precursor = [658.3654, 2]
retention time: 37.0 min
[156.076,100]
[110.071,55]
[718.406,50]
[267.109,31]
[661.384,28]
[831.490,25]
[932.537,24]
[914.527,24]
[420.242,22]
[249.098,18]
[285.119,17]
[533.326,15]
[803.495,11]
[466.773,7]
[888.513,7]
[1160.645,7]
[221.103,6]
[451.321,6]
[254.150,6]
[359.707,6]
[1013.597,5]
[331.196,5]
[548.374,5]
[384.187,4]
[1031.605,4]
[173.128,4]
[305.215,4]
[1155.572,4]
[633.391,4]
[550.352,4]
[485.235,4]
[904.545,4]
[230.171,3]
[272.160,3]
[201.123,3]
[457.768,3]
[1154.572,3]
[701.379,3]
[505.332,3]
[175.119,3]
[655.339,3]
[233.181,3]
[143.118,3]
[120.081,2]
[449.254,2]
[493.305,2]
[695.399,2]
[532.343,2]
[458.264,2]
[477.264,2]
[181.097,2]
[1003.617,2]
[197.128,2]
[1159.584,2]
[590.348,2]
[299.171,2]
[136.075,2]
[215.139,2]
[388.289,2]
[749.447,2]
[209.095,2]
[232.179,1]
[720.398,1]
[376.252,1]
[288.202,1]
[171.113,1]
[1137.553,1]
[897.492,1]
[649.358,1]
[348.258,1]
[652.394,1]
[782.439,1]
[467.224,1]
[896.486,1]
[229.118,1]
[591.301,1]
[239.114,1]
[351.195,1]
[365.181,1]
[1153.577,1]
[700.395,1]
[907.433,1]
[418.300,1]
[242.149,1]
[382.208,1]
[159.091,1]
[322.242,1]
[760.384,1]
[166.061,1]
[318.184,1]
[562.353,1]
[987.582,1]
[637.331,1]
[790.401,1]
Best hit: [TMTpro]-DLQGLTVEH (prob. 99%)
Modified residues: a TMTpro tag on the N-terminus
Molecular formula: C51[13C]7H95N13[15N]2O19
Calculated mass: 1314.7104 Da
Precursor error: +4.4 ppm
Cleavages seen: 8 of 8
Protein's organism: Homo sapiens
Specificity: one end was not made by the enzyme
Fragment matches:
156.076  y1
110.071  H immonium
718.406  b4
267.109  y2-H2O
661.384  b3
831.490  b5
932.537  b6
914.527  b6-H2O
420.242  b1
285.119  y2
533.326  b2
803.495  a5
1160.645  b8
254.150  internal GLT-H2O
1013.597  b7-H2O
384.187  y3
1031.605  b7
173.128  internal TV-CO
305.215  cleaved tag
633.391  a3
485.235  y4
904.545  a6
272.160  internal GLT
201.123  internal TV
701.379  b4-NH3
505.332  a2
655.339  y6
143.118  internal GL-CO
1003.617  a7
197.128  internal LT-H2O
299.171  internal LQG
215.139  internal LT
171.113  internal GL
897.492  y8 isotope
649.358  p-H2O++
467.224  y4-H2O
896.486  y8
229.118  internal VE
700.395  b4-H2O
242.149  internal LQ
637.331  y6-H2O

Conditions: Taxon: Homo sapiens. Recorded for this sample: material: cells. The protein sample was treated with trypsin for digestion. For these spectra the fragmentation method was HCD.